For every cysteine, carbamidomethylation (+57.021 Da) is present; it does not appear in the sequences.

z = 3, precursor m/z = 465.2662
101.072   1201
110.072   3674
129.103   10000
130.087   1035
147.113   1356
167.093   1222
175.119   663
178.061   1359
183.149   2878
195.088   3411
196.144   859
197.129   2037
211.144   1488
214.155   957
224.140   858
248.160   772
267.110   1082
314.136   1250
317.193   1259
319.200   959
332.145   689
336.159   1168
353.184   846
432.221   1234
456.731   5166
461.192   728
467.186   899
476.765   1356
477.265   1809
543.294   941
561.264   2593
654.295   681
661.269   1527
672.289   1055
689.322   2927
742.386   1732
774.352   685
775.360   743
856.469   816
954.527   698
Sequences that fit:
#1 AEIKPLAQSHATK 0.50
#2 AELKPLAQSHATK 0.50
I/L variants: identical fragment masses.
Neutral mass: 1392.777 Da
Peak assignments under the best match: 147.113 [y1]; 248.160 [y2]; 319.200 [y3]; 543.294 [y5]; 742.386 [y7]; 476.765 [y9++]; 129.103 [y1-H2O]; 130.087 [y1-NH3]; 101.072 [imm. Q]; 110.072 [imm. H]

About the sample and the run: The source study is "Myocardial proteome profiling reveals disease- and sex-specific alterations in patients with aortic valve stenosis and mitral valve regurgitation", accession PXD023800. Species of origin: Homo sapiens. Left ventricular myocardial biopsies from patients with aortic valve stenosis, mitral valve regurgitation and healthy donor hearts were profiled by label-free proteomics to find disease- and sex-specific protein changes. Individual samples were measured on an Orbitrap Fusion, and a pooled reference peptide mix from all groups was measured on a Q Exactive HF-X. Sample details: run type: pooled QC; method: Q Exactive HF-X, label-free data-dependent acquisition, unfractionated. The digest was prepared with trypsin. Fragmentation type: HCD.